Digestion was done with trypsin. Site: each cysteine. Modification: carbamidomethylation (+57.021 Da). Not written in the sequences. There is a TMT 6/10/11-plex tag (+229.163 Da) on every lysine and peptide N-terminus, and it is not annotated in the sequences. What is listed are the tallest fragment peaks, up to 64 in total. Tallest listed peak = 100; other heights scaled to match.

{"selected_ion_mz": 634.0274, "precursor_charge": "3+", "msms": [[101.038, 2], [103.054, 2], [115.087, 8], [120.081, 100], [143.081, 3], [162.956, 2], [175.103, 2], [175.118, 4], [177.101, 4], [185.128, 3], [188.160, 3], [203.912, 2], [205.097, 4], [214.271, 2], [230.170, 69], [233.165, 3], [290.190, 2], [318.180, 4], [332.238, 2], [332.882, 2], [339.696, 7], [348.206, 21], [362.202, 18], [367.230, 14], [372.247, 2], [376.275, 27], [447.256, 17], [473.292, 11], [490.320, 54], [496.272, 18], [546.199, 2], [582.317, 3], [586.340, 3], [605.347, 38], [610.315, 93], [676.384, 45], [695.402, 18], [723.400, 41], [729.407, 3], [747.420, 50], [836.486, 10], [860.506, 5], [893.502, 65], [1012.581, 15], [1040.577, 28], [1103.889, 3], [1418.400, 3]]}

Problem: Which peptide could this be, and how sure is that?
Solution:
- HENILGFIAADNK, probability 99%

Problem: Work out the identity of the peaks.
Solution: 115.09 internal AA-CO, 120.08 Imm-F, 143.08 internal AA, 177.10 internal GF-CO, 185.13 internal IA, 205.10 internal GF, 230.17 whole tag, 318.18 internal LGF, 362.20 b4²⁺, 367.23 b1, 376.28 y1, 447.26 b6²⁺, 473.29 y2-NH3, 490.32 y2, 496.27 b2, 582.32 a3, 605.35 y3, 610.32 b3, 676.38 y4, 695.40 a4, 723.40 b4, 729.41 y5-H2O, 747.42 y5, 836.49 b5, 860.51 y6, 893.50 b6, 1012.58 a7, 1040.58 b7